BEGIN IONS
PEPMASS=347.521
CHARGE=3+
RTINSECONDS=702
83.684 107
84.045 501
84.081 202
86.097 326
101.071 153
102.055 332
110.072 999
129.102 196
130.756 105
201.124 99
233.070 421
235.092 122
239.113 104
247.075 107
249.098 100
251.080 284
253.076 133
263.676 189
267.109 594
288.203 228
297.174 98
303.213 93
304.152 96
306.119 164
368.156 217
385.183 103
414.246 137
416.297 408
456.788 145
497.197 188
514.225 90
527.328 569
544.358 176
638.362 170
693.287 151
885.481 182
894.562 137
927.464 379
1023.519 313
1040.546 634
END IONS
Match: HETEQKRL
Match confidence: 99%
Share of listed intensity explained: 61% | Backbone bonds with an ion: 5 of 7 | From protein: Bax inhibitor 1 (TMBIM6, P55061) | Position in protein: 78-85 | Protein's organism: Homo sapiens | Neutral mass: 1039.541 Da | Stretches of unproven order: H1-E2, R7-L8
Ions assigned: y2+ 288.203, y3+ 416.297, y4+ 544.358, b2+ 267.109, b3+ 368.156, b4+ 497.197, y4-NH3+ 527.328, y7-H2O+ 885.481, b2-H2O+ 249.098, a2+ 239.113, p+ 1040.546, E-H2O immonium 84.045, K-NH3 immonium 84.081, L/I immonium 86.097, Q immonium 101.071, E immonium 102.055, H immonium 110.072

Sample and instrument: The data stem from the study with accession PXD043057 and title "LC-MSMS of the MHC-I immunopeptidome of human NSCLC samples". Sample species: Homo sapiens. Conditions of this sample: material: lung tumor tissue; clinical group: non-small cell lung carcinoma; extract: MHC class I immunoprecipitation (W6/32), eluted peptides. The experiment did not involve protease digestion of the sample. Acquisition instrument: orbitrap.